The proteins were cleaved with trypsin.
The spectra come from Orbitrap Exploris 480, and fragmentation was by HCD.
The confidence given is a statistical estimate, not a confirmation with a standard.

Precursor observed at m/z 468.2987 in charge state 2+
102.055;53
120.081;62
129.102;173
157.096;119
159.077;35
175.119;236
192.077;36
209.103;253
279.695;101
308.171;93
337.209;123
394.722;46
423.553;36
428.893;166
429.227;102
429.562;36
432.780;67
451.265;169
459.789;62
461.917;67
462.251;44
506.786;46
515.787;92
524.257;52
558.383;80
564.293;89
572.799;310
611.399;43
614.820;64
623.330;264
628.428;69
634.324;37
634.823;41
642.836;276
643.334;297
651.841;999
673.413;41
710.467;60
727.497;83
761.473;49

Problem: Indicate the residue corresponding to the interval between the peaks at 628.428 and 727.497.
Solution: It works out to 99.069, which fits valine (V) (residue mass 99.068).

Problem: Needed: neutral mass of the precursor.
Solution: Computed: 934.583 Da. Method: (m/z − 1.00728) × 2.

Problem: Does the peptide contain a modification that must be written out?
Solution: Negative.

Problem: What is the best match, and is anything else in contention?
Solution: AHVIAIRR
Chance of being right: 99%

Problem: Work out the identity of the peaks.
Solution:
* 209.103 = b_2
* 175.119 = y_1
* 308.171 = b_3
* 727.497 = y_6
* 628.428 = y_5
* 432.780 = y_7++
* 459.789 = precursor-NH3++
* 710.467 = y_6-NH3
* 761.473 = b_7
* 611.399 = y_5-NH3

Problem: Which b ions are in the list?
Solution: b2, b3 and b7.

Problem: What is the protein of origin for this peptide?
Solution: UDP-glucose 4-epimerase (BT_0623, Q8AA42, Bacteroides thetaiotaomicron), residues 245 to 252; it is shared, with other genes numbering 6.

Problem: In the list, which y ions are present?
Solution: y1, y5, y6 and y7.

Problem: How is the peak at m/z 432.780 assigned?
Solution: Ion: y_7++. m/z: 432.780. Corresponds to the last 7 residues (HVIAIRR), charge 2+.